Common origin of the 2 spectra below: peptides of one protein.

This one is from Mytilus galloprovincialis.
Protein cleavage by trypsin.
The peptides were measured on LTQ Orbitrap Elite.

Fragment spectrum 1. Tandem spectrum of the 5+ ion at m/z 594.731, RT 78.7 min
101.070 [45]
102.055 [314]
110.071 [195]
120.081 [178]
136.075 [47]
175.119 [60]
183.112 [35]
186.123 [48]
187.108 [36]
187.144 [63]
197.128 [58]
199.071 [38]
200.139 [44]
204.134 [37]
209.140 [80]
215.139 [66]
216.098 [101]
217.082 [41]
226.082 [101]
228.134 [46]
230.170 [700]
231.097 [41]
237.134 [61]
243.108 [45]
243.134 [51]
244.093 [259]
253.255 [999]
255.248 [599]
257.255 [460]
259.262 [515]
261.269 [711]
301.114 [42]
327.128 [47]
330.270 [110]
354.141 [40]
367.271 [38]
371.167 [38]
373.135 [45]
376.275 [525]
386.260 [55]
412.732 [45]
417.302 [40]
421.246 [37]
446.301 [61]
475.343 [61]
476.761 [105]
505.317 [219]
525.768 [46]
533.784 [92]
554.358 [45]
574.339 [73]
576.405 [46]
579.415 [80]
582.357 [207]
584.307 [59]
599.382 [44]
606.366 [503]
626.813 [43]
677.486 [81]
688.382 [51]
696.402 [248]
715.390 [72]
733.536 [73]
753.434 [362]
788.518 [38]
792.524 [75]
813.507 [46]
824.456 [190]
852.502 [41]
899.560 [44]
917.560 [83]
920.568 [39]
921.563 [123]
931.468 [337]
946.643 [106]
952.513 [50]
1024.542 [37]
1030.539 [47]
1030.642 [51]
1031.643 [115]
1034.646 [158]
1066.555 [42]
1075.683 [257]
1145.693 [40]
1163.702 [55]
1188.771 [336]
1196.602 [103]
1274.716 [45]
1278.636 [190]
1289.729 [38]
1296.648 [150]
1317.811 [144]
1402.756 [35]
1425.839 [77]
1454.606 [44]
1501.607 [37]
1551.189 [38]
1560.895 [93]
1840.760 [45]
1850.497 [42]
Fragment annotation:
| m/z | ion |
|---|---|
| 376.275 | y1 +K(+229.16) |
| 733.536 | y2 +K(+229.16) |
| 367.271 | y2++ |
| 946.643 | y4 +NV |
| 1075.683 | y5 +E |
| 1188.771 | y6 +L |
| 1317.811 | y7 +E |
| 1560.895 | y9 +NE |
| 582.357 | b3 +SK(+229.16)H |
| 696.402 | b4 +N |
| 824.456 | b5 +Q |
| 412.732 | b5++ |
| 952.513 | b6 +Q |
| 476.761 | b6++ |
| 1066.555 | b7 +N |
| 533.784 | b7++ |
| 1296.648 | b9 +ET |
| 1278.636 | b9-H2O |
| 417.302 | a2 |
| 554.358 | a3 |
| 371.167 | NQQ internal |
| 373.135 | NEE internal |
| 101.070 | Q immonium |
| 102.055 | E immonium |
| 110.071 | H immonium |
| 230.170 | cleaved tag |
Assignment: SK(+229.16)HNQQNETLNEELENVK(+229.16)K(+229.16), firm

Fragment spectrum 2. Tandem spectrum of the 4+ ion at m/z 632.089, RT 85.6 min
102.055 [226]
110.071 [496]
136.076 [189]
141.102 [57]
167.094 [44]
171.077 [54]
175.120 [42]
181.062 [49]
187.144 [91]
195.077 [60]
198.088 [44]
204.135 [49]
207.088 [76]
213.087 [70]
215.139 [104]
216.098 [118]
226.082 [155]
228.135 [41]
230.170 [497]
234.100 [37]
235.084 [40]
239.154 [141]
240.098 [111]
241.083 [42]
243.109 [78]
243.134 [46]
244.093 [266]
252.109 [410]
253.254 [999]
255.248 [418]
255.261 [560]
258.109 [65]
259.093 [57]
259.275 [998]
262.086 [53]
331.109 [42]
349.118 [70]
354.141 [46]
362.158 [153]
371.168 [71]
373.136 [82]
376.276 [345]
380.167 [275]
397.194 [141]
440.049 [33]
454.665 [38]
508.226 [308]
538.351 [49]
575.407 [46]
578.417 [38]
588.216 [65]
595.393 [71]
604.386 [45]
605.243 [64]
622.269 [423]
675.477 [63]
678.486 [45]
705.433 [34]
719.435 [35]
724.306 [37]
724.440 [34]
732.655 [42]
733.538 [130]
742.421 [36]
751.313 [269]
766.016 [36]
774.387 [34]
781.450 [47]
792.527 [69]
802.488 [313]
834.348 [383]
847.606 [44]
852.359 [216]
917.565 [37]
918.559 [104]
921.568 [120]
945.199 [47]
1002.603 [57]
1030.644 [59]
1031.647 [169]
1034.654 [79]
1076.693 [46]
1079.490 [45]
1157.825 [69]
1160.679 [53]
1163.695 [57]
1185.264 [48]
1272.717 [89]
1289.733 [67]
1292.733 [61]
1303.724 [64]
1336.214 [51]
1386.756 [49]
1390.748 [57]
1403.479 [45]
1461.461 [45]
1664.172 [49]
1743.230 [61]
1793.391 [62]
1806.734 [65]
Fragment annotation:
| m/z | ion |
|---|---|
| 376.276 | y1 +K(+229.16) |
| 733.538 | y2 +K(+229.16) |
| 538.351 | y5++ +ENV |
| 252.109 | b2 +HN |
| 380.167 | b3 +Q |
| 508.226 | b4 +Q |
| 622.269 | b5 +N |
| 751.313 | b6 +E |
| 852.359 | b7 +T |
| 1079.490 | b9 +LN |
| 234.100 | b2-H2O |
| 235.084 | b2-NH3 |
| 362.158 | b3-H2O |
| 605.243 | b5-NH3 |
| 834.348 | b7-H2O |
| 371.168 | NQQ internal |
| 373.136 | NEE internal |
| 102.055 | E immonium |
| 110.071 | H immonium |
| 230.170 | cleaved tag |
Assignment: HNQQNETLNEELENVK(+229.16)K(+229.16), firm

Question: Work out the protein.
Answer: Myosin heavy chain (MGAL_10B062845, A0A8B6EPW8).

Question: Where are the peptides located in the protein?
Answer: SKHNQQNETLNEELENVKK (724-742), HNQQNETLNEELENVKK (726-742).

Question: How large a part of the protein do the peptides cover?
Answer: Together they cover 19 out of 1489 residues (1%).